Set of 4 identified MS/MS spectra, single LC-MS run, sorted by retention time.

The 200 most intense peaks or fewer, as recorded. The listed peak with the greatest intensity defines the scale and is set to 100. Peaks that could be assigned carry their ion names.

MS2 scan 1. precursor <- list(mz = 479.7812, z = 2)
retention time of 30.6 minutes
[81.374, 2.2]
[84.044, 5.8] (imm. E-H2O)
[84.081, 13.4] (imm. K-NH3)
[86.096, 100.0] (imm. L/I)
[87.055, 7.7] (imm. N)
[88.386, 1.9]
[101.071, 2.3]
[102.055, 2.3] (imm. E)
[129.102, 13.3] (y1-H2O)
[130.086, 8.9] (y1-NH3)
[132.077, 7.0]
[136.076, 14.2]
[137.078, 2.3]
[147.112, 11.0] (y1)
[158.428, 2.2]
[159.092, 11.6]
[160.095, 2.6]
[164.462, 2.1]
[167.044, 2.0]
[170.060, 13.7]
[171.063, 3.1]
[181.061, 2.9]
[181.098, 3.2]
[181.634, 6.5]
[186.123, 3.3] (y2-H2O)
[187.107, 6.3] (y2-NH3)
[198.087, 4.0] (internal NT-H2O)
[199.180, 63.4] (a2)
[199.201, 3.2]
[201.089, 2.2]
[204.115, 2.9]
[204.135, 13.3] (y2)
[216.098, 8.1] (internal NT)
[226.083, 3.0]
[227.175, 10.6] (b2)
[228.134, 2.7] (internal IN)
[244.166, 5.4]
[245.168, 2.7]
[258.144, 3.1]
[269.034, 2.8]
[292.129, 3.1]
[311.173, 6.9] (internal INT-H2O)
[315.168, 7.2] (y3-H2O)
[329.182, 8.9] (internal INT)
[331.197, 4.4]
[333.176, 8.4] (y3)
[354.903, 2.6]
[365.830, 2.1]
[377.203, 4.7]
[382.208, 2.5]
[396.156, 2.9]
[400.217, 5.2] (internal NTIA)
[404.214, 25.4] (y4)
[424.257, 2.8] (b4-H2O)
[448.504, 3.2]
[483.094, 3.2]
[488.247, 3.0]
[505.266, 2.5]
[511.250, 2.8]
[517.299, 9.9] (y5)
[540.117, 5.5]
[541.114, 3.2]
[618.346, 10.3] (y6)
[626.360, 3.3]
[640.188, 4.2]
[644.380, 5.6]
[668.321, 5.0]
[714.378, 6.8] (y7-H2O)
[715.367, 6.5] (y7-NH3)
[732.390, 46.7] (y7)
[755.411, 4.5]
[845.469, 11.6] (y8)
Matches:
1) IINTIAEGK, almost certain
Molecular formula: C42H75N11O14
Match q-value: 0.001

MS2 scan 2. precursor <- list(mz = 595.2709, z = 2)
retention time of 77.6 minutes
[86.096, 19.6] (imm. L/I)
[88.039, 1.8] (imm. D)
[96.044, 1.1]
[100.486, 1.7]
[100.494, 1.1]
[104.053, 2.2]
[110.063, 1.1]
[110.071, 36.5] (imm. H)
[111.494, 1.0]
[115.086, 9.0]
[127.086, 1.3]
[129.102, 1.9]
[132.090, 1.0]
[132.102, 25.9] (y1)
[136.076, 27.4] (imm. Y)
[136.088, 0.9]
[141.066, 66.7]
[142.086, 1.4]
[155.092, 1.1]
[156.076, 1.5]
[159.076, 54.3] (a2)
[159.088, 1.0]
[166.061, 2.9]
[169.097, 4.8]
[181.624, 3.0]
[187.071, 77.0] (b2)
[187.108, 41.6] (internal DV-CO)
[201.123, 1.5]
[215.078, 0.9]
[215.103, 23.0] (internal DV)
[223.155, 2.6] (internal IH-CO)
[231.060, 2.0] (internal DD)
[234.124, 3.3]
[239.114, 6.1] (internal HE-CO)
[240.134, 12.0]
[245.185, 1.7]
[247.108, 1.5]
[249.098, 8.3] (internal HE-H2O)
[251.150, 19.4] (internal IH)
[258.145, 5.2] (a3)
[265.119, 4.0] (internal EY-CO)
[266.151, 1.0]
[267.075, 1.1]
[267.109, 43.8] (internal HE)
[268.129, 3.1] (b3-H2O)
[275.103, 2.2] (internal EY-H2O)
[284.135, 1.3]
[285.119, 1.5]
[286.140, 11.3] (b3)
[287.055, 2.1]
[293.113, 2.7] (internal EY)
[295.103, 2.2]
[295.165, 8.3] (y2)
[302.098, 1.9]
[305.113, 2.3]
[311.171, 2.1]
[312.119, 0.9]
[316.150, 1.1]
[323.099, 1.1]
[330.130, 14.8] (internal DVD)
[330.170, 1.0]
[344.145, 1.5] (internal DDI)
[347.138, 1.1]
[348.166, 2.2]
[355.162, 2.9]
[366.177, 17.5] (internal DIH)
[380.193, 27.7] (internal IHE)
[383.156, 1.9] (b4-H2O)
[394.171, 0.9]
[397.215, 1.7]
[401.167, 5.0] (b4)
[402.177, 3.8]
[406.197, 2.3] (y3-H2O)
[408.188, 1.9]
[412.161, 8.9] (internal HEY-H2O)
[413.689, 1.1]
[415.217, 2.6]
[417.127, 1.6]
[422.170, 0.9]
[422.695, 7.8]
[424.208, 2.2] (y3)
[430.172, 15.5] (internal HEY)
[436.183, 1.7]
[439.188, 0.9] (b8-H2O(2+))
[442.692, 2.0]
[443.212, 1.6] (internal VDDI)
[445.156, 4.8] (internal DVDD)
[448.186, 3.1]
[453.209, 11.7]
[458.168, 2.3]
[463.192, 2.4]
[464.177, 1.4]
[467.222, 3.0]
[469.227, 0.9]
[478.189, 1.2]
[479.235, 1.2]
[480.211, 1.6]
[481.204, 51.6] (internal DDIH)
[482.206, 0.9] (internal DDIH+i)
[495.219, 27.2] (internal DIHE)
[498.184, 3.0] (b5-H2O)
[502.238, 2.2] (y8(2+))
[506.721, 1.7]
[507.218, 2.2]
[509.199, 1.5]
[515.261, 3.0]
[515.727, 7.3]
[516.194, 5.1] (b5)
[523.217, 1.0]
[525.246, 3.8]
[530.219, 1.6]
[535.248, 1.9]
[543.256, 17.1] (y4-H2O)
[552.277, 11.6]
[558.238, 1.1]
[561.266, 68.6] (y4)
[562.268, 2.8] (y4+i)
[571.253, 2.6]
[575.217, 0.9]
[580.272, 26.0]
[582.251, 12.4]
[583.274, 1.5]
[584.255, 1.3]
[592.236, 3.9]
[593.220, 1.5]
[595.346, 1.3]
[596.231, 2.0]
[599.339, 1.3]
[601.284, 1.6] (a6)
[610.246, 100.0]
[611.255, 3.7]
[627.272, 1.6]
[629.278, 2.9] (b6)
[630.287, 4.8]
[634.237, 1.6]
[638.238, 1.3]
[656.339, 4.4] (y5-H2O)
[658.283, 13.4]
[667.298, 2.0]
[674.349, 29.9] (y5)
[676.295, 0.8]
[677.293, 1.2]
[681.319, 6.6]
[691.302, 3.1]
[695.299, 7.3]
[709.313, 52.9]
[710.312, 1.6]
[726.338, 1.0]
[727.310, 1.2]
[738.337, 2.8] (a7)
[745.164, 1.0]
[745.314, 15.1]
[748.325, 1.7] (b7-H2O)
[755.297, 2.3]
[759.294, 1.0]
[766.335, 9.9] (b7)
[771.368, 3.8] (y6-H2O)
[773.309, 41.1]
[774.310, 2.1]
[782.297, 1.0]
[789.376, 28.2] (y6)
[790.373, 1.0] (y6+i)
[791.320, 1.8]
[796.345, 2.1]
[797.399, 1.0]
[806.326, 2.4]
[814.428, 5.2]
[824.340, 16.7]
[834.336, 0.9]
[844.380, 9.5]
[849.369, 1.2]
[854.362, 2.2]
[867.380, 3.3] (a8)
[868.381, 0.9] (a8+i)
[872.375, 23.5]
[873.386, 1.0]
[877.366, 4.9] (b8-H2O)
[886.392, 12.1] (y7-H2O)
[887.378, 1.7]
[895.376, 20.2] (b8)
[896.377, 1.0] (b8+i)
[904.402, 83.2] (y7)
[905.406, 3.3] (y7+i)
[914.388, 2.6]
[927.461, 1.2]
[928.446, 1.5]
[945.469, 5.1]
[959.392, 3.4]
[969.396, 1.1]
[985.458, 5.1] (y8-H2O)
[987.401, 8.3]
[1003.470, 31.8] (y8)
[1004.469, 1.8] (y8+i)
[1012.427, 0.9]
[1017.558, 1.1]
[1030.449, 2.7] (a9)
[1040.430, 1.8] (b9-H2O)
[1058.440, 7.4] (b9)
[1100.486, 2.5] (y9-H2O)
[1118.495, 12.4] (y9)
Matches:
1) ADVDDIHEYL, almost certain
Molecular formula: C52H76N12O20
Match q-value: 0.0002

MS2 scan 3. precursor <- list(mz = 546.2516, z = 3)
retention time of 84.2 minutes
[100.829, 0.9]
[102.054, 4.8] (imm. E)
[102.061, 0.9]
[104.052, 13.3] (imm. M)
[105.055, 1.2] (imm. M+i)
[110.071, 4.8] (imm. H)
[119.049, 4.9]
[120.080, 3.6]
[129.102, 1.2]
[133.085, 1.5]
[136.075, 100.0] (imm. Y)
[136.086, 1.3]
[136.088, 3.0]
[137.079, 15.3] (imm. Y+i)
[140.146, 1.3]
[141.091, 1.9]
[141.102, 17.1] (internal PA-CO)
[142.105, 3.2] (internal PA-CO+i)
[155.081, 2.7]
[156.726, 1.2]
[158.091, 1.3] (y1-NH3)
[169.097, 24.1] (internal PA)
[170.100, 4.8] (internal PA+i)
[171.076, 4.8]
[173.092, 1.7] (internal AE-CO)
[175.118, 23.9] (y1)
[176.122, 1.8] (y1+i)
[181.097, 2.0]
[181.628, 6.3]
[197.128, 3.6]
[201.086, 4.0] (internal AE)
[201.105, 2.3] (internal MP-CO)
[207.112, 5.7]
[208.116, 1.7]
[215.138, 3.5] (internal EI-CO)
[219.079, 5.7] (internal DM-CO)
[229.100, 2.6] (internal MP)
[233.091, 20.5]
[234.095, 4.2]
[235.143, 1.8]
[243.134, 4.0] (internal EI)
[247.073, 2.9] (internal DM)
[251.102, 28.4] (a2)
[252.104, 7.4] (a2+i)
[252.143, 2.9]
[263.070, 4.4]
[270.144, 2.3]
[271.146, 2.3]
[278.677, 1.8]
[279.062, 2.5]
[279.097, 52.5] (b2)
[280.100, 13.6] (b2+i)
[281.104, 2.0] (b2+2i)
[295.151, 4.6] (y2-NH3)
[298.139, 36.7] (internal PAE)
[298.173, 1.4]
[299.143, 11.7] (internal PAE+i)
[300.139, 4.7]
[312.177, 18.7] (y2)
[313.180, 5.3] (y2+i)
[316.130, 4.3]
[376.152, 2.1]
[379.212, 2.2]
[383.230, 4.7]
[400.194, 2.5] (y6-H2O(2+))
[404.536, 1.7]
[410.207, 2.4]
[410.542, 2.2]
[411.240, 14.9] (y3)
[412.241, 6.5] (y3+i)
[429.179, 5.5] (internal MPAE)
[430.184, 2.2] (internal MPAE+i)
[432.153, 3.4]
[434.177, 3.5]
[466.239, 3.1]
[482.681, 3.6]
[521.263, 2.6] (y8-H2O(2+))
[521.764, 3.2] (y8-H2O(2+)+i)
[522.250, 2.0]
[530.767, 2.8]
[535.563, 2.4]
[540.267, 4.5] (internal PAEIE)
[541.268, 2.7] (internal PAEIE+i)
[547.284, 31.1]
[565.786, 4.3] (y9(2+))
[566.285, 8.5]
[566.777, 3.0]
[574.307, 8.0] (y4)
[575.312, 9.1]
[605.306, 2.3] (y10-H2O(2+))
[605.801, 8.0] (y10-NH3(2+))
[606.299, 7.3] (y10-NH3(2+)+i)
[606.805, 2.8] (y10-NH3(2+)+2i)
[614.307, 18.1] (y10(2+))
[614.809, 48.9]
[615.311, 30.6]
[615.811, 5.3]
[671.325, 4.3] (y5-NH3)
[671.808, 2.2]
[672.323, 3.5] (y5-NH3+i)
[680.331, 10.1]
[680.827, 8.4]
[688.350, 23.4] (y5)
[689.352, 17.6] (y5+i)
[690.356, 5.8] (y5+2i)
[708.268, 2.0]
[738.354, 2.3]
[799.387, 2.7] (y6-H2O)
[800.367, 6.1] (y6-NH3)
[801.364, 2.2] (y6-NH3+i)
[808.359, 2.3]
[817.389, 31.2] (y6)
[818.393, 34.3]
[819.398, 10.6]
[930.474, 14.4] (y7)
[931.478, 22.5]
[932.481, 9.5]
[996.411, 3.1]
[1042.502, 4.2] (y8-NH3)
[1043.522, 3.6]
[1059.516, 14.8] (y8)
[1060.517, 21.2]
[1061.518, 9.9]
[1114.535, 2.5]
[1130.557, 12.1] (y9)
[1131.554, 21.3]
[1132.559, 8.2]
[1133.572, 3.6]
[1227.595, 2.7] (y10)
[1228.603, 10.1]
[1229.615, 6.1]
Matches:
1) YDMPAEIENYVHR, almost certain
Molecular formula: C72H105N19O23S
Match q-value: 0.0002

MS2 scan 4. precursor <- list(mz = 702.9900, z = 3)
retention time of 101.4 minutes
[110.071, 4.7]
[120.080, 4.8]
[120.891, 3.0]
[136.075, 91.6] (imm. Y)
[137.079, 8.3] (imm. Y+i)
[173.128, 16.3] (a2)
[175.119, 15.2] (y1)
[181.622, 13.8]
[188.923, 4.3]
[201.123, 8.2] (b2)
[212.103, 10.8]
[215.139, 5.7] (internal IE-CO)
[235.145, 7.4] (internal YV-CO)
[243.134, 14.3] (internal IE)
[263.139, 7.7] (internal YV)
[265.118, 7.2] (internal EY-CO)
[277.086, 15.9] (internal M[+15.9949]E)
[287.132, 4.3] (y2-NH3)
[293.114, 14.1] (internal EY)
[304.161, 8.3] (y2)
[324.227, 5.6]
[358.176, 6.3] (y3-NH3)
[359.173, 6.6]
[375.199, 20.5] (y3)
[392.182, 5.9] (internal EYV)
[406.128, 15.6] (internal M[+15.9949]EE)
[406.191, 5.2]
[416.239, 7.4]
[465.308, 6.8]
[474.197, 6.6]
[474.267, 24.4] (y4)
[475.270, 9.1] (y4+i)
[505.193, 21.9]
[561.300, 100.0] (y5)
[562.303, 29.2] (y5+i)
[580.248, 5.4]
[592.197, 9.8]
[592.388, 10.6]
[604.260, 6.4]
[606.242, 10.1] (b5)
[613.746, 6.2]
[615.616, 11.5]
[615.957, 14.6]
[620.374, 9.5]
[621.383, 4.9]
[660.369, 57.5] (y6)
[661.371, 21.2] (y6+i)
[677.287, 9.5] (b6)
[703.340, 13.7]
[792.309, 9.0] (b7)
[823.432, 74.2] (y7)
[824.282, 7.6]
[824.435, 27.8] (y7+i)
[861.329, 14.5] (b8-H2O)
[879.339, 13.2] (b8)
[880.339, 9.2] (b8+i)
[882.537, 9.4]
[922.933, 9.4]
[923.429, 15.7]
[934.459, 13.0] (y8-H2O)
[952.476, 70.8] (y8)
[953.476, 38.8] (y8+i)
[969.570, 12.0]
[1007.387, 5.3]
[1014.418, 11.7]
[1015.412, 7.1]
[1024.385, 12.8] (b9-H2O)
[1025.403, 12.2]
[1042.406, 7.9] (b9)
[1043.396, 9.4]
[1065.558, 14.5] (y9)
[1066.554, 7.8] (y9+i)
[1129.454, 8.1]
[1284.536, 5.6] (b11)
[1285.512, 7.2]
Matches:
1) SIM[+15.9949]EEADSYIEYVSVAER, almost certain
Molecular formula: C90H139N21O35S
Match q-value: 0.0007

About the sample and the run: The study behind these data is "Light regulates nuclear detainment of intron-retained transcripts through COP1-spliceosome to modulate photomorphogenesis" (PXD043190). Material from Arabidopsis thaliana was analysed. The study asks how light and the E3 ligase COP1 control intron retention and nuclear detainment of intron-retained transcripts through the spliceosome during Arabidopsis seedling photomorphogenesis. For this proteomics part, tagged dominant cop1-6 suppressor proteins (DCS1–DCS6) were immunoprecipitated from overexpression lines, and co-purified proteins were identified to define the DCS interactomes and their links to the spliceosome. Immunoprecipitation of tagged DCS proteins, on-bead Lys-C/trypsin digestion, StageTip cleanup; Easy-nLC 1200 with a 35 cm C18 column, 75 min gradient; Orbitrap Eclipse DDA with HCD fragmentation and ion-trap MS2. Sample conditions: genotype: DCS2 overexpression (YFP tag); treatment: immunoprecipitation bait DCS2 (YFP tag). The protease here was trypsin. Fragmentation type: HCD.